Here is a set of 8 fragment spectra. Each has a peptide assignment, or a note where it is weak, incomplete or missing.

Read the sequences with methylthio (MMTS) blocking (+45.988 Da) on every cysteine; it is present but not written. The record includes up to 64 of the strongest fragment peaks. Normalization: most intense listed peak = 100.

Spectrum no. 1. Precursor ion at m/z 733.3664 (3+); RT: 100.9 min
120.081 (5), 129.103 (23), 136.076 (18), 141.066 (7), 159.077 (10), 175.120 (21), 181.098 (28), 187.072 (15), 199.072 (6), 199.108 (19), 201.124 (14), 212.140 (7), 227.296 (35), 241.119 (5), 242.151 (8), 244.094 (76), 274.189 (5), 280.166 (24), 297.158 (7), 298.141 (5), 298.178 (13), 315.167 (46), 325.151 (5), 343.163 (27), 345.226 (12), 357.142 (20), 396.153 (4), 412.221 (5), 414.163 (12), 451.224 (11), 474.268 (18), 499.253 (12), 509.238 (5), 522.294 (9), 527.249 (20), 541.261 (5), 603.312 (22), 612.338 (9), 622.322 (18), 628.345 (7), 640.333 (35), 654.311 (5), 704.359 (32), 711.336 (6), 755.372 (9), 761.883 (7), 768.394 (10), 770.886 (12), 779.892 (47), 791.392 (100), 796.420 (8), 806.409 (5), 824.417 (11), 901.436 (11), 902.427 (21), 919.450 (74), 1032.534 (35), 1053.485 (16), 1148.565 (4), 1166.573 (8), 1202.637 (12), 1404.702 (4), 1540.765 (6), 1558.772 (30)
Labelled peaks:
175.120  y(1) +R
274.189  y(2) +V
345.226  y(3) +A
474.268  y(4) +E
603.312  y(5) +E
704.359  y(6) +T
791.392  y(7) +S
919.450  y(8) +Q
1032.534  y(9) +L
1202.637  y(11) +GL
1404.702  y(13) +SD
1558.772  y(15) +PG
779.892  y(15) 2+
187.072  b(2) +N[Deamidated]A
244.094  b(3) +G
343.163  b(4) +V
541.261  b(6) +PT
640.333  b(7) +V
1053.485  b(12)
1166.573  b(13) +L
901.436  y(8)-H2O
902.427  y(8)-NH3
451.224  y(8)-H2O 2+
1540.765  y(15)-H2O
770.886  y(15)-H2O 2+
325.151  b(4)-H2O
622.322  b(7)-H2O
1148.565  b(13)-H2O
159.077  a(2)
315.167  a(4)
612.338  a(7)
181.098  internal-PT-H2O
199.108  internal-PT
201.124  internal-TV
242.151  internal-LQ
280.166  internal-VPT-H2O
298.178  internal-VPT
357.142  internal-PGSD
414.163  internal-PGSDG
527.249  internal-PGSDGL
Top hit: N[Deamidated]AGVPTVPGSDGLLQSTEEAVR - high, 98%
Modifications: deamidation on N1 | Precursor mass error: -4.0 ppm | Share of listed intensity explained: 80% | Bonds covered: 17 of 21 | Neutral mass: 2197.077 Da | Residues the ladder does not order: N1-A2, P5-T6, P8-G9, S10-D11

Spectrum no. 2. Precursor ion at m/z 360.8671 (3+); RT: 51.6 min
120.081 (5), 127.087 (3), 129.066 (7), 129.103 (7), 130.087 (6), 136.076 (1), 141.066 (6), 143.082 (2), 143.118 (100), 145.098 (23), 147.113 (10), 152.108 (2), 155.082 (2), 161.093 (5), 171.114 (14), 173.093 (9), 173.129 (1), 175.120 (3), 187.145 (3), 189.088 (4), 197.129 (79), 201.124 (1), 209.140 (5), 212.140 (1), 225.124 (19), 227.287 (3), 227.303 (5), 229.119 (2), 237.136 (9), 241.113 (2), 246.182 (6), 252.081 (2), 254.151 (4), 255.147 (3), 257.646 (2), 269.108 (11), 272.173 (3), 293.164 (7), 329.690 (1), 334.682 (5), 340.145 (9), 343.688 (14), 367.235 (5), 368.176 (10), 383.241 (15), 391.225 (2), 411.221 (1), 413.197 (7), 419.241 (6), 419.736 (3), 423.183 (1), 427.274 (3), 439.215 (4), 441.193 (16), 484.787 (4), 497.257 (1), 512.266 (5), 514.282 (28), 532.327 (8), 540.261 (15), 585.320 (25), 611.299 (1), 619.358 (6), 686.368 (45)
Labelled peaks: -
Top hit: none found
Neutral mass: 1079.579 Da

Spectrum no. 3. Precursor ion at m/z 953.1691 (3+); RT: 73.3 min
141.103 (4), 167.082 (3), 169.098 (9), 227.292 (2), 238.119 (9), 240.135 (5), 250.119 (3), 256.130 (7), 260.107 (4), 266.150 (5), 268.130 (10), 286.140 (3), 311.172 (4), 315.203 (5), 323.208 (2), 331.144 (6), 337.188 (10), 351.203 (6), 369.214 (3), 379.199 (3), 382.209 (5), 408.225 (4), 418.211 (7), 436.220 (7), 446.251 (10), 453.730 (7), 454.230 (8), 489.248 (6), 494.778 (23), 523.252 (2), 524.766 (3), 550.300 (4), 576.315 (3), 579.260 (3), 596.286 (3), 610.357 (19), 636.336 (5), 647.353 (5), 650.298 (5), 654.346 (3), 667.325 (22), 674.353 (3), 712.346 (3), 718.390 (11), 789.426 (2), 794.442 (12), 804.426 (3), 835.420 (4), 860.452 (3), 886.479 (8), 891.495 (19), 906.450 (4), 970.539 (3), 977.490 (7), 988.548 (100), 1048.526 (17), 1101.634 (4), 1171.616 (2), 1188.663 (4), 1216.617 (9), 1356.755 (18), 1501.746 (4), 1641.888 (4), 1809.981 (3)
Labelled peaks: -
Top hit: no peptide assigned
Neutral mass: 2856.485 Da

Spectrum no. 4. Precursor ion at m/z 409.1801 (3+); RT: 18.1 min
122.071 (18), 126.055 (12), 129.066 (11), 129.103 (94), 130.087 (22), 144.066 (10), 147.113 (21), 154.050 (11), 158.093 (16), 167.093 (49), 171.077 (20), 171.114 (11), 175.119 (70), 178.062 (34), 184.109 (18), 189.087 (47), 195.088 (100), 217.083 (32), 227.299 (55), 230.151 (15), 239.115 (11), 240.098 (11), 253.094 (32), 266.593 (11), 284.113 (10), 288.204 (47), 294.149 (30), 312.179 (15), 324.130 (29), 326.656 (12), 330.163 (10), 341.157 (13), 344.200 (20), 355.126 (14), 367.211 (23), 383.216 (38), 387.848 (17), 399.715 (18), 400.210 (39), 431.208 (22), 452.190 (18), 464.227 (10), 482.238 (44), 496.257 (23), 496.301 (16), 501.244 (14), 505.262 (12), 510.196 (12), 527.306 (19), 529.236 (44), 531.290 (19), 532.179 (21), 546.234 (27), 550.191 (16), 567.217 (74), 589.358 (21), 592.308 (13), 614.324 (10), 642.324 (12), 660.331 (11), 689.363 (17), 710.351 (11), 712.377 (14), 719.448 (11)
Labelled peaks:
147.113  y(1) +K
294.149  y(2) +M[Oxidation]
431.208  y(3) +H
546.234  y(4) +D
330.163  y(5) 2+ +I
195.088  b(2) +GH
324.130  b(3) +E
452.190  b(4) +Q
567.217  b(5) +D
284.113  b(5) 2+
129.103  y(1)-H2O
130.087  y(1)-NH3
230.151  y(2)-CH4SO
367.211  y(3)-CH4SO
482.238  y(4)-CH4SO
710.351  y(6)-CH4SO
550.191  b(5)-NH3
167.093  a(2)
387.848  precursor-CH4SO 3+
510.196  internal-HEQD
Top hit: GHEQDIDHM[Oxidation]K - fairly high, 95%
Modifications: oxidation on M9 | Precursor mass error: -0.7 ppm | Share of listed intensity explained: 41% | Bonds covered: 8 of 9 | Neutral mass: 1224.518 Da | Residues the ladder does not order: G1-H2

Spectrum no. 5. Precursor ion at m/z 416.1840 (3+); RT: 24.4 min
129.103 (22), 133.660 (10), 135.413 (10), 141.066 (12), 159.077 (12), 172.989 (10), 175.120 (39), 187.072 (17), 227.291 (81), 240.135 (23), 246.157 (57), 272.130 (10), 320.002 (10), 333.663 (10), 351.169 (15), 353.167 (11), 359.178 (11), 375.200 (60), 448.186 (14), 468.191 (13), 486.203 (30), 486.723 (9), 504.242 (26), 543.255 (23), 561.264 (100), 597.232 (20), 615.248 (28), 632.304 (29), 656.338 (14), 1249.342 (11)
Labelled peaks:
175.120  y(1) +R
246.157  y(2) +A
375.200  y(3) +E
504.242  y(4) +E
561.264  y(5) +G
632.304  y(6) +A
240.135  b(2) +[Glu->pyro-Glu]-EK
486.203  b(4) +MD
615.248  b(5) +E
543.255  y(5)-H2O
272.130  y(5)-H2O 2+
353.167  b(3)-H2O
468.191  b(4)-H2O
597.232  b(5)-H2O
159.077  internal-GE-CO
187.072  internal-GE
Top hit: [Glu->pyro-Glu]-EKMDEAGEEAR - medium, 75%
Neutral mass: 1245.530 Da

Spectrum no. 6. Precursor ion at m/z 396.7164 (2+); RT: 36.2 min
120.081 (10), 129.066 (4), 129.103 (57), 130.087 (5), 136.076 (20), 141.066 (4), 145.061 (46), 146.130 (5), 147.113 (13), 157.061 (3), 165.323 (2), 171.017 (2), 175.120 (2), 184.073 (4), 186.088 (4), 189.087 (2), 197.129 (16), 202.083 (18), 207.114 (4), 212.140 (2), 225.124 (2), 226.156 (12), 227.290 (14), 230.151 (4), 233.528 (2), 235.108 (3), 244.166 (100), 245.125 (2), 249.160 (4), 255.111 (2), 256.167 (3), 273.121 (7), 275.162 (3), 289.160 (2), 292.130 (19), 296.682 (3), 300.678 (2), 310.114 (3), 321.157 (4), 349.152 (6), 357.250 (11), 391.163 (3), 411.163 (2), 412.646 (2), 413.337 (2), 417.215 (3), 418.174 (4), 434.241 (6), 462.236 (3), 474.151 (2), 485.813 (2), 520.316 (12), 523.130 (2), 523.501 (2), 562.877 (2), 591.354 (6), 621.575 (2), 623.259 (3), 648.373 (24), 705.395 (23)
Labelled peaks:
147.113  y(1) +K
244.166  y(2) +P
357.250  y(3) +L
520.316  y(4) +Y
591.354  y(5) +A
648.373  y(6) +G
705.395  y(7) +G
145.061  b(2) +SG
202.083  b(3) +G
273.121  b(4) +A
129.103  y(1)-H2O
130.087  y(1)-NH3
226.156  y(2)-H2O
184.073  b(3)-H2O
255.111  b(4)-H2O
418.174  b(5)-H2O
245.125  a(4)
129.066  internal-GA
186.088  internal-GGA
207.114  internal-AY-CO
235.108  internal-AY
292.130  internal-GAY
349.152  internal-GGAY
136.076  immonium Y
Top hit: SGGAYLPK - high, 99%
Modifications: none | Precursor mass error: +0.6 ppm | Share of listed intensity explained: 76% | Bonds covered: 7 of 7 | Neutral mass: 791.418 Da | Residues the ladder does not order: none

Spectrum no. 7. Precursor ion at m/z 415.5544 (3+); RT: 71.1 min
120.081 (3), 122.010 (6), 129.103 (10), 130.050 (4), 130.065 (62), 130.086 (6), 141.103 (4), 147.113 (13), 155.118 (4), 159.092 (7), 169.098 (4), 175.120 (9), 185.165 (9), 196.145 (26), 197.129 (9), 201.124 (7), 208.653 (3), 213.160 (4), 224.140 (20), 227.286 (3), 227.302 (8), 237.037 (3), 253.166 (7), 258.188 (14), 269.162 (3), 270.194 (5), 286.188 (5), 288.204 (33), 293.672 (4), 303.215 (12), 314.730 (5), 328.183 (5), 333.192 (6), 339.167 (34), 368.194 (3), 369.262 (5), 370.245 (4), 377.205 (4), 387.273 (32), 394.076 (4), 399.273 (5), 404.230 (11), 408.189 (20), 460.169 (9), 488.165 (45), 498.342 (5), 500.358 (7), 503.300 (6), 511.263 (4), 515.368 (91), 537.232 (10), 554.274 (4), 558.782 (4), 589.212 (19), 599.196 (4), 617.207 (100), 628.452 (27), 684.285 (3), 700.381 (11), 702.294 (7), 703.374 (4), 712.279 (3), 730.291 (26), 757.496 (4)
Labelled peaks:
147.113  y(1) +K
303.215  y(2) +R
208.653  y(3) 2+ +I
515.368  y(4) +V
258.188  y(4) 2+
628.452  y(5) +L
314.730  y(5) 2+
757.496  y(6) +E
339.167  b(3) +QLD[Dehydrated]
488.165  b(4) +C
617.207  b(5) +E
730.291  b(6) +L
129.103  y(1)-H2O
130.086  y(1)-NH3
286.188  y(2)-NH3
399.273  y(3)-NH3
498.342  y(4)-NH3
370.245  y(6)-H2O 2+
224.140  b(2)-H2O
599.196  b(5)-H2O
712.279  b(6)-H2O
460.169  a(4)
589.212  a(5)
702.294  a(6)
185.165  internal-LV-CO
213.160  internal-LV
270.194  internal-IR
369.262  internal-VIR
Top hit: QLD[Dehydrated]CELVIRK - very low, 30% or QLD[Dehydrated]CEIVIRK - very low, 30% or QLDCE[Dehydrated]LVIRK - very low, 25%
Neutral mass: 1243.641 Da

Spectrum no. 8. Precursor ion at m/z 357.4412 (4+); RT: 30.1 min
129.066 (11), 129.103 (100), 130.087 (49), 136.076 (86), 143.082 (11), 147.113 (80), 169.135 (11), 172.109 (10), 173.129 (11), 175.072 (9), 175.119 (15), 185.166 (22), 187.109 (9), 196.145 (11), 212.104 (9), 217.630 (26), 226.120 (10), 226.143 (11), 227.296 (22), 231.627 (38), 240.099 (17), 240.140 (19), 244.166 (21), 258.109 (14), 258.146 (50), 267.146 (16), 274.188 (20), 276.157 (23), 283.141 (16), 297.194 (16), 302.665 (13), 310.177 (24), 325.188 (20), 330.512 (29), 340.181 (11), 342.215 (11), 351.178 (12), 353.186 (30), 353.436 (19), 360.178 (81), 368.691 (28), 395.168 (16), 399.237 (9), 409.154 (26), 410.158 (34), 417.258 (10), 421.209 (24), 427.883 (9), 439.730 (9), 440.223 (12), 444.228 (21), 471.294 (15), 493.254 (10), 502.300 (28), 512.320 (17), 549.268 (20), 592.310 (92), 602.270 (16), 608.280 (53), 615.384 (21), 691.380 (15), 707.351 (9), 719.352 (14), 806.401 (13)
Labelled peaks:
147.113  y(1) +K
310.177  y(2) +Y
592.310  y(5) +AT[Dehydrated]Q
691.380  y(6) +V
806.401  y(7) +D
342.215  b(4)
240.140  b(5) 2+ +H
368.691  b(8) 2+ +AAD
330.512  b(11) 3+ +VAT[Dehydrated]
129.103  y(1)-H2O
130.087  y(1)-NH3
421.209  y(3)-NH3
226.120  b(3)-NH3
325.188  b(4)-NH3
231.627  b(5)-NH3 2+
267.146  b(6)-NH3 2+
302.665  b(7)-NH3 2+
719.352  b(8)-NH3
360.178  b(8)-NH3 2+
353.186  precursor-NH3 4+
143.082  internal-AA
212.104  internal-T[Dehydrated]Q
258.109  internal-AAD
283.141  internal-AT[Dehydrated]Q
351.178  internal-GGVH
395.168  internal-HAAD
136.076  immonium Y
353.436  precursor-NH3 4+ isotope
Top hit: KGGVHAADVAT[Dehydrated]QYK - fairly high, 85%
Modifications: dehydration on T11 | Precursor mass error: -0.5 ppm | Share of listed intensity explained: 58% | Bonds covered: 8 of 13 | Neutral mass: 1425.736 Da | Residues the ladder does not order: K1-V4, A10-T11

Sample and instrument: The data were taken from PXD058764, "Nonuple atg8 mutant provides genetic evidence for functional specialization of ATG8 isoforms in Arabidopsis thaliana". The biological source of the sample is Arabidopsis thaliana. The study tests whether the nine ATG8 isoforms of Arabidopsis thaliana have specialised functions, using a nonuple atg8 mutant complemented with single isoforms. Proximity labelling proteomics (TurboID fused to ATG8A or ATG8H, with TurboID alone as control) in seedlings under nitrogen starvation or control medium identifies isoform-specific interactors. Experimental condition: strain: Col-0; material: seedlings, 7-day-old; extract: streptavidin pull-down of biotinylated proteins, on-bead trypsin digest. Proteolytic enzyme: trypsin. Recorded with HCD fragmentation (instrument: Orbitrap Exploris 480).